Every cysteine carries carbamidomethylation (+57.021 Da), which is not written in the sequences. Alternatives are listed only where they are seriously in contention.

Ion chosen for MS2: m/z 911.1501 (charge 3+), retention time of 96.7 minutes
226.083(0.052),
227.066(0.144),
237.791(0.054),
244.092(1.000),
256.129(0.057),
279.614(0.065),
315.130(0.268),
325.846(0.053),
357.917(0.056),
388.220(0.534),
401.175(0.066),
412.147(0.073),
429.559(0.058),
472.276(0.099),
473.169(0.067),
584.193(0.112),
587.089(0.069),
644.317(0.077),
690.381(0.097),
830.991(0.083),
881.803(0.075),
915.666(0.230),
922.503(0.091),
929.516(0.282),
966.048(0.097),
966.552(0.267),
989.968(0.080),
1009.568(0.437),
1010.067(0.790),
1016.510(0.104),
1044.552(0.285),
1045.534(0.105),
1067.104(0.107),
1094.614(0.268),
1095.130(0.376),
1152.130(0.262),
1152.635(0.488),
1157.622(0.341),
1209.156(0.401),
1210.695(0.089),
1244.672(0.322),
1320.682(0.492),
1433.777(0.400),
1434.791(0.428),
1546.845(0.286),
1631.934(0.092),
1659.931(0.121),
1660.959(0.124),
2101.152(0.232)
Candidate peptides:
1. DQANDGLSSALLILYLDSARNLPSGK	confident, 99%
Mods: none
Mass error: +3.5 ppm
Explained intensity: 73%
Protein match: Extended synaptotagmin-2 (ESYT2, A0FGR8)
Stretches of unproven order: D1-Q2, G6-L7, S9-L11, S18-L22, P23-K26
Peak identities: 226.08 is b2-H2O+, 227.07 is b2-NH3+, 244.09 is b2+, 315.13 is b3+, 388.22 is y4+, 412.15 is b4-NH3+, 584.19 is b6-NH3+, 929.52 is y9+, 966.05 is y18++, 1009.57 is y19++, 1010.07 is y19++ 13C, 1044.55 is y10+, 1094.61 is y21++, 1152.13 is y22++, 1152.64 is y22++ 13C, 1157.62 is y11+, 1209.16 is y23++, 1244.67 is y24++, 1320.68 is y12+, 1433.78 is y13+, 1434.79 is y13+ 13C, 1546.85 is y14+, 1659.93 is y15+

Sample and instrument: The sample was sourced from Homo sapiens. The sample: strain: U2OS; treatment: hydroxyurea; time: 2 h; extract: His10-SUMO-2 conjugate purification (denaturing). Proteins were cut into peptides with trypsin. The fragments were produced by HCD.